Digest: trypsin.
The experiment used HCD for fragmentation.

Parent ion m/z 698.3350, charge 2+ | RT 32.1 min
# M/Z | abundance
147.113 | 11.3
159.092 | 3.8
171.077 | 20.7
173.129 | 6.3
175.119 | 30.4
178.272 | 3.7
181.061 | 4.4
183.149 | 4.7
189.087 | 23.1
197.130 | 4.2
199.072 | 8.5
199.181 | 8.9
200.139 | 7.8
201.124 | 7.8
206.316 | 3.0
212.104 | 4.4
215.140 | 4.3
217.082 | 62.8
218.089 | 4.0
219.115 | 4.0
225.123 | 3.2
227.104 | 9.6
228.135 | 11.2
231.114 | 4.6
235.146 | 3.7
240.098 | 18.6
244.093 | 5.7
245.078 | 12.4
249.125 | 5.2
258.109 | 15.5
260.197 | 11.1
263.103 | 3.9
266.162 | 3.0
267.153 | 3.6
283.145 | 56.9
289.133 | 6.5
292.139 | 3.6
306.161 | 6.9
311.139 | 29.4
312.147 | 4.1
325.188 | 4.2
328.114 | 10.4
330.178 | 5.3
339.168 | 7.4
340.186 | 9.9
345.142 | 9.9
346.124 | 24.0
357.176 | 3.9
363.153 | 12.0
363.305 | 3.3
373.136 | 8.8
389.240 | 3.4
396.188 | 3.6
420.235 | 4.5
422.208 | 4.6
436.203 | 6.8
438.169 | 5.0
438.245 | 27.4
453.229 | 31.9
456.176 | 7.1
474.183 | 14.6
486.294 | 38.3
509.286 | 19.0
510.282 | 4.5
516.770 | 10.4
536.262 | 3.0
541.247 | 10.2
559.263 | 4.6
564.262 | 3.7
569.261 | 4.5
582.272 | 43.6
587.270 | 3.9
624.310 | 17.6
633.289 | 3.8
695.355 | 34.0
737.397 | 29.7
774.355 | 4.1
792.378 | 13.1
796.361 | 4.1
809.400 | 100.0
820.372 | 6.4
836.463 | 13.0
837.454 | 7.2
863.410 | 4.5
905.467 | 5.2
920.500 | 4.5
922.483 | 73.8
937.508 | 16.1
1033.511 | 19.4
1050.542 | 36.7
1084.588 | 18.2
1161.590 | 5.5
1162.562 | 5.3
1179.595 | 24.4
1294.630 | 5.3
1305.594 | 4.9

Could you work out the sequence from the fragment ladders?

At charge 2+, a precursor m/z of 698.3350 gives a neutral mass of 1394.655 Da.

y ions in order from the C-terminus, measured from water plus a proton (19.018):
y1 175.119: +156.101 = R
y2 306.161: +131.042 = M
y3 453.229: +147.068 = F
y4 582.272: +129.043 = E
y5 695.355: +113.083 = L/I
y6 809.400: +114.045 = N
y7 922.483: +113.083 = L/I
y8 1050.542: +128.059 = Q
y9 1179.595: +129.053 = E
MH+ minus the last y ion: 216.07 = a gap that fits D + T, or E + S (order open)

b series (read from the N-terminus; start 1.007, a proton):
b2 217.082: +216.075 = a gap that fits D + T, or E + S (order open)
b3 346.124: +129.042 = E
b4 474.183: +128.059 = Q
b5 587.270: +113.087 = L/I

Together the steps give [216.075]EQLNLEFMR, with each open stretch written as its mass. Each L may be isoleucine.

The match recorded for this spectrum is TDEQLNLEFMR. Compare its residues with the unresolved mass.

216.075: TD, 216.075 by calculation
Calculated mass 1394.650 Da; observed 1394.655 Da.

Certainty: confident, 99%
Peak identities:
809.400 y_6
922.483 y_7
217.082 b_2
582.272 y_4
1050.542 y_8
695.355 y_5
453.229 y_3
175.119 y_1
1179.595 y_9
346.124 b_3
189.087 a_2
1033.511 y_8-NH3
240.098 internal-EQ-H2O
258.109 internal-EQ
474.183 b_4
792.378 y_6-NH3
245.078 internal-DE
228.135 internal-LN
516.770 y_8-H2O^2
328.114 b_3-H2O
373.136 internal-DEQ
199.072 b_2-H2O
200.139 internal-LN-CO
339.168 internal-NLE-H2O
456.176 b_4-H2O
306.161 y_2
436.203 y_3-NH3
289.133 y_2-NH3
1162.562 y_9-NH3
905.467 y_7-NH3
569.261 b_5-H2O
357.176 internal-NLE
587.270 b_5
564.262 y_4-H2O
Probable second peptide in the scan: YFFTVIDAPGHK (2+, m/z 697.86): y_1 147.113, b_2 311.139, y_4 438.245, y_5 509.286, y_6 624.310, y_7 737.397, y_8 836.463, y_9 937.508, y_10 1084.588